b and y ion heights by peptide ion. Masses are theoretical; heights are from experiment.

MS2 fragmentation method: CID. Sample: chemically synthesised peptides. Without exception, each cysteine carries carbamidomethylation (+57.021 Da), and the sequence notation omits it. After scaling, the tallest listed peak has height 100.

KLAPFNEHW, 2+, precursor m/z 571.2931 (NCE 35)
(205.097, 7) = y1+
(242.186, 7) = b2+
(313.223, 23) = b3+
(342.156, 9) = y2+
(410.276, 2) = b4+
(415.185, 11) = y6++
(450.704, 7) = y7++
(469.248, 54) = b8++
(471.199, 4) = y3+
(557.345, 5) = b5+
(585.242, 4) = y4+
(671.388, 3) = b6+
(732.310, 4) = y5+
(800.430, 18) = b7+
(829.363, 100) = y6+
(900.400, 69) = y7+
(937.489, 30) = b8+
(1013.484, 41) = y8+

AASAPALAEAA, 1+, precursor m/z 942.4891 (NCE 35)
(469.241, 2) = b6+
(474.256, 3) = y5+
(582.325, 18) = b7+
(642.346, 85) = y7+
(653.362, 21) = b8+
(713.383, 16) = y8+
(782.404, 60) = b9+
(800.415, 10) = y9+
(853.441, 100) = b10+
(871.452, 1) = y10+

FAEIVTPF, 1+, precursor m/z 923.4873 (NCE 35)
(263.139, 2) = y2+
(348.155, 5) = b3+
(364.187, 7) = y3+
(461.239, 9) = b4+
(463.255, 2) = y4+
(560.308, 17) = b5+
(576.339, 2) = y5+
(661.356, 100) = b6+
(705.382, 1) = y6+
(758.408, 7) = b7+

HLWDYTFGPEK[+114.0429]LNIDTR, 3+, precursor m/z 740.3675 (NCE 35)
(251.150, 24) = b2+
(276.167, 73) = y2+
(276.632, 10) = b4++
(358.164, 2) = b5++
(391.194, 16) = y3+
(437.230, 6) = b3+
(482.222, 1) = b7++
(487.275, 8) = y7++
(504.278, 11) = y4+
(510.732, 4) = b8++
(552.257, 16) = b4+
(559.259, 2) = b9++
(600.323, 39) = y9++
(618.321, 46) = y5+
(623.780, 3) = b10++
(628.833, 31) = y10++
(702.367, 49) = y11++
(715.320, 20) = b5+
(731.405, 58) = y6+
(752.891, 8) = y12++
(801.391, 10) = b12++
(816.367, 20) = b6+
(834.423, 26) = y13++
(858.412, 13) = b13++
(891.936, 9) = y14++
(914.954, 15) = b14++
(963.436, 47) = b7+
(972.468, 100) = b15++
(973.543, 39) = y7+
(984.976, 60) = y15++
(1020.457, 35) = b8+
(1022.992, 7) = b16++
(1041.518, 24) = y16++
(1102.585, 3) = y8+
(1117.510, 1) = b9+
(1199.638, 11) = y9+
(1246.553, 8) = b10+
(1256.659, 15) = y10+
(1403.728, 4) = y11+
(1488.691, 2) = b11+
(1504.775, 1) = y12+

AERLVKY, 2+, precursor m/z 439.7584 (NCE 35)
(182.081, 11) = y1+
(201.087, 11) = b2+
(310.176, 3) = y2+
(339.719, 100) = y5++
(349.221, 32) = b6++
(357.188, 1) = b3+
(404.240, 9) = y6++
(409.245, 11) = y3+
(569.341, 4) = b5+
(678.430, 40) = y5+
(697.436, 5) = b6+

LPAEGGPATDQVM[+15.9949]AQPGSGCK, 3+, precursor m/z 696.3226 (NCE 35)
(282.181, 6) = b3+
(303.139, 9) = y6++
(307.143, 3) = y2+
(364.165, 15) = y3+
(367.169, 6) = y7++
(402.687, 12) = y8++
(411.224, 12) = b4+
(451.197, 18) = y4+
(468.245, 6) = b5+
(476.205, 12) = y9++
(508.218, 6) = y5+
(525.267, 21) = b6+
(589.768, 9) = y11++
(605.271, 100) = y6+
(622.320, 15) = b7+
(733.330, 24) = y7+
(781.851, 6) = y15++
(794.404, 9) = b9+
(804.367, 24) = y8+
(810.361, 3) = y16++
(903.393, 3) = y18++
(909.431, 6) = b10+
(951.402, 18) = y9+
(1037.490, 21) = b11+
(1136.558, 24) = b12+
(1283.594, 6) = b13+
(1354.631, 6) = b14+

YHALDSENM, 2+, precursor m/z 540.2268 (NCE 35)
(243.129, 1) = b4++
(264.101, 43) = y2+
(301.130, 8) = b2+
(372.167, 5) = b3+
(393.144, 5) = y3+
(408.680, 7) = b7++
(458.695, 2) = y8++
(465.701, 53) = b8++
(480.176, 19) = y4+
(485.251, 40) = b4+
(595.203, 12) = y5+
(600.278, 33) = b5+
(687.310, 12) = b6+
(708.287, 2) = y6+
(779.324, 6) = y7+
(816.352, 100) = b7+
(930.395, 76) = b8+

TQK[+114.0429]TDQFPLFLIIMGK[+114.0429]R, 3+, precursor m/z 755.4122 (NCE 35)
(230.114, 3) = b2+
(303.163, 1) = y4++
(359.705, 5) = y5++
(416.247, 3) = y6++
(417.257, 12) = y2+
(472.251, 18) = b3+
(472.789, 8) = y7++
(474.278, 100) = y3+
(482.230, 2) = b7++
(530.757, 5) = b8++
(546.323, 3) = y8++
(573.299, 7) = b4+
(587.299, 11) = b9++
(605.319, 64) = y4+
(651.392, 28) = y10++
(660.833, 12) = b10++
(688.326, 7) = b5+
(717.375, 66) = b11++
(718.403, 99) = y5+
(724.926, 18) = y11++
(773.917, 24) = b12++
(816.385, 15) = b6+
(830.459, 25) = b13++
(831.487, 48) = y6+
(846.469, 9) = y13++
(895.979, 17) = b14++
(896.993, 13) = y14++
(924.490, 7) = b15++
(944.571, 16) = y7+
(963.453, 21) = b7+
(1018.062, 47) = y15++
(1045.559, 12) = b16++
(1060.506, 4) = b8+
(1082.091, 9) = y16++
(1091.639, 13) = y8+
(1173.590, 5) = b9+
(1204.724, 2) = y9+
(1301.776, 3) = y10+
(1320.658, 3) = b10+
(1433.742, 2) = b11+
(1546.826, 2) = b12+

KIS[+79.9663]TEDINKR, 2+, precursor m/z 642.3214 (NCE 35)
(242.186, 19) = b2+
(303.214, 6) = y2+
(387.709, 1) = y6++
(409.185, 7) = b3+
(417.257, 17) = y3+
(434.197, 1) = b7++
(438.233, 6) = y7++
(510.232, 2) = b4+
(521.732, 25) = y8++
(530.341, 100) = y4+
(555.266, 2) = b9++
(578.274, 40) = y9++
(645.368, 4) = y5+
(754.302, 33) = b6+
(774.410, 23) = y6+
(867.386, 7) = b7+
(875.458, 41) = y7+
(981.429, 5) = b8+
(1042.456, 12) = y8+
(1109.524, 18) = b9+
(1155.541, 3) = y9+